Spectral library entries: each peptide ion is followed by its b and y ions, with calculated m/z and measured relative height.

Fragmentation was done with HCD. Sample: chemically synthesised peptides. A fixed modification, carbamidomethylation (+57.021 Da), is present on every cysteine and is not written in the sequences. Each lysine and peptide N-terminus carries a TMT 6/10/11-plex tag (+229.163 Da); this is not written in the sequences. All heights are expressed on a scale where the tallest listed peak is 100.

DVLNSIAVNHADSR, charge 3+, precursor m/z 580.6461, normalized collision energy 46
175.119   42 y1+
262.151   100 y2+
293.141   6 y5++
345.197   67 b1+
377.178   10 y3+
444.266   88 b2+
448.215   16 y4+
557.350   72 b3+
585.274   12 y5+
671.393   71 b4+
699.317   13 y6+
758.425   47 b5+
798.385   7 y7+
869.422   11 y8+
871.509   5 b6+
942.546   5 b7+
1069.538   1 y10+

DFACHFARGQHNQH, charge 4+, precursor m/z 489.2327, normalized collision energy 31
156.077   100 y1+
345.197   22 b1+
398.178   6 y3+
411.199   25 y10+++
430.700   19 b5++
464.543   6 y11+++
473.898   3 b10+++
474.231   34 y8++
492.266   34 b2+
504.234   6 b6++
519.584   16 b11+++
535.237   3 y4+
537.245   12 y13+++
539.753   12 b7++
547.766   69 y9++
557.598   62 b12+++
563.303   53 b3+
600.285   59 b13+++
616.295   41 y10++
696.310   12 y11++
710.343   16 b10++
723.333   34 b4+
778.873   6 b11++
835.894   6 b12++

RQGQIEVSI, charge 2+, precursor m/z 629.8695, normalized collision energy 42
132.102   11 y1+
219.134   22 y2+
350.209   25 b4++
386.271   5 b1+
406.751   13 b5++
471.272   100 b6++
520.806   10 b7++
564.322   5 b8++
571.351   5 b3+
699.410   12 b4+
812.494   4 b5+
941.537   23 b6+
1040.605   1 b7+

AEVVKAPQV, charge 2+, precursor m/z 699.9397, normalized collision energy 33
246.145   3 y2+
301.207   21 b1+
343.198   35 y3+
414.235   6 y4+
430.250   31 b2+
493.326   41 b5++
528.845   100 b6++
577.371   8 b7++
628.387   20 b4+
641.400   60 b8++
771.493   13 y5+
870.561   9 y6+
969.629   6 y7+
985.645   7 b5+
1056.682   12 b6+
1098.672   6 y8+

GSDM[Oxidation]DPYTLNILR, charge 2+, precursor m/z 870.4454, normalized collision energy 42
175.119   51 y1+
287.192   14 b1+
288.203   10 y2+
374.224   11 b2+
401.287   7 y3+
489.251   59 b3+
515.330   6 y4+
628.414   15 y5+
636.286   2 b4+
729.462   4 y6+
751.313   14 b5+
892.525   2 y7+
989.578   100 y8+
1011.429   1 b7+
1104.605   2 y9+

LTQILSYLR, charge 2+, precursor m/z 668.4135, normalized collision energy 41
175.119   99 y1+
288.203   11 y2+
343.254   40 b1+
444.302   24 b2+
451.266   8 y3+
538.298   14 y4+
572.361   100 b3+
651.382   17 y5+
685.445   76 b4+
764.466   13 y6+
798.529   36 b5+
885.561   42 b6+
892.525   17 y7+
993.573   45 y8+
1048.624   5 b7+

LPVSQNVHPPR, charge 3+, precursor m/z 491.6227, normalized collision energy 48
175.119   51 y1+
272.172   15 y2+
343.254   100 b1+
369.224   41 y3+
440.307   12 b2+
506.283   10 y4+
539.375   24 b3+
605.352   2 y5+
626.407   10 b4+
719.395   3 y6+
754.466   4 b5+
868.509   4 b6+
934.485   2 y8+

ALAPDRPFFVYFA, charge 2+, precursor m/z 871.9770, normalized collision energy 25
237.123   10 y2+
301.207   19 b1+
400.187   7 y3+
414.291   22 b2+
427.258   4 b6++
485.328   37 b3+
549.319   3 b8++
622.853   7 b9++
672.387   34 b10++
697.408   31 b5+
753.919   88 b11++
827.453   100 b12++
853.509   6 b6+
890.445   3 y7+
1046.546   21 y8+
1244.699   3 b9+
1258.625   24 y10+
1329.663   11 y11+
1343.767   9 b10+
1442.747   9 y12+
1506.831   5 b11+

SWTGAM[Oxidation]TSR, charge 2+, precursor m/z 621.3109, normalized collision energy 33
175.119   100 y1+
262.151   43 y2+
317.202   86 b1+
363.199   22 y3+
503.282   46 b2+
604.329   46 b3+
638.293   19 y6+
661.351   29 b4+
732.388   76 b5+
739.340   22 y7+
879.423   30 b6+
925.420   17 y8+
980.471   15 b7+
1067.503   12 b8+

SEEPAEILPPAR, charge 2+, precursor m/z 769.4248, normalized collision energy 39
175.119   56 y1+
246.156   3 y2+
317.202   32 b1+
343.209   11 y3+
398.240   5 y7++
440.262   100 y4+
446.245   59 b2+
553.346   17 y5+
575.287   86 b3+
666.430   29 y6+
672.340   7 b4+
743.377   20 b5+
795.472   6 y7+
866.509   6 y8+
872.420   98 b6+
963.562   77 y9+
985.504   47 b7+
1092.605   16 y10+
1098.588   29 b8+
1195.641   1 b9+
1221.647   10 y11+
1363.731   7 b11+

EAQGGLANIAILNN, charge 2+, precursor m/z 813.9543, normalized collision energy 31
133.061   15 y1+
247.104   58 y2+
359.213   6 b1+
360.188   33 y3+
430.250   6 b2+
473.272   9 y4+
544.309   3 y5+
558.308   15 b3+
615.330   6 b4+
672.351   24 b5+
785.435   58 b6+
856.473   55 b7+
970.516   100 b8+
1083.600   42 b9+
1154.637   79 b10+
1267.721   39 b11+
1268.696   15 y13+
1380.805   9 b12+

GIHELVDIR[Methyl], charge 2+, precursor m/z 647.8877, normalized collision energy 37
189.135   24 y1+
287.192   9 b1+
302.219   100 y2+
333.692   10 b4++
390.234   6 b5++
400.276   11 b2+
417.246   1 y3+
439.768   1 b6++
497.282   8 b7++
537.335   8 b3+
629.398   3 y5+
666.377   13 b4+
758.441   2 y6+
779.461   7 b5+
878.530   3 b6+
895.500   3 y7+
993.557   22 b7+

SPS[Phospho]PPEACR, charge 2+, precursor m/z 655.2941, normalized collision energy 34
175.119   12 y1+
317.202   43 b1+
335.150   1 y2+
406.187   14 y3+
581.253   8 b3+
632.282   3 y5+
729.335   100 y6+
904.401   2 b6+
993.386   3 y8+

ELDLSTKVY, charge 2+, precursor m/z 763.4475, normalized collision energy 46
359.213   48 b1+
472.297   16 b2+
587.324   100 b3+
638.407   5 y3+
700.408   17 b4+
739.455   4 y4+
787.440   13 b5+
826.487   6 y5+
888.488   4 b6+
939.571   3 y6+